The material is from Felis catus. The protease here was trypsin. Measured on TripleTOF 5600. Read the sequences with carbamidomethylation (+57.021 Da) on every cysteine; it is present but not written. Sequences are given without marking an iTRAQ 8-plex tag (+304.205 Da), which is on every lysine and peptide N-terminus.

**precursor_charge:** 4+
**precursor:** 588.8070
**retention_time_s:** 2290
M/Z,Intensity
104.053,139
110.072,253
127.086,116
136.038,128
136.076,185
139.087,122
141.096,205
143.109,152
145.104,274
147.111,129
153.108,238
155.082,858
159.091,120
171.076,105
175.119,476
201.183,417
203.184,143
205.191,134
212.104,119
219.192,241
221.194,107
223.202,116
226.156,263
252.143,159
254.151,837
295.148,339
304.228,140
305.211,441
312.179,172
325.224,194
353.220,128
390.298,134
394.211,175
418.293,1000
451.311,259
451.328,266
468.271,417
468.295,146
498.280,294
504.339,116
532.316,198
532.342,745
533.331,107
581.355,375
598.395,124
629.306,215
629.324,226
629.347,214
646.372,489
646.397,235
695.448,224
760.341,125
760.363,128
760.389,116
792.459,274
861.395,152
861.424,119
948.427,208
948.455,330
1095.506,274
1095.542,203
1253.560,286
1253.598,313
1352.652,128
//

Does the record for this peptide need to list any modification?
No, nothing to report.

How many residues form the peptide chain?
Length: 19 residues.

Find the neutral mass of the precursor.
M = (m/z − 1.00728) × 4 = 2351.199 Da.

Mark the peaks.
y1 +R (175.119); y2 +H (312.179); y4 +SV (498.280); y5 +M (629.324); y6 +M (760.363); y7 +T (861.395); y8 +S (948.427); y9 +F (1095.506); y11 +SA (1253.560); y12 +V (1352.652); b1 +L (418.293); b2 +N (532.342); b3 +N (646.372); y2-17 (295.148); b3-17 (629.347); a1 (390.298); a2 (504.339); internal PGV (254.151); internal PGVV (353.220); M immonium (104.053); H immonium (110.072); cleaved tag (305.211)

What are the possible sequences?
LNNTPGVVSAFSTMMSVHR
Conf.: near certain
Not ruled out: none

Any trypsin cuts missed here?
It has none.

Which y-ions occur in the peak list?
y1, y2, y4, y5, y6, y7, y8, y9, y11 and y12.

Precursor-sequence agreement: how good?
Against the calculated m/z of 588.8081, the error is -1.9 ppm.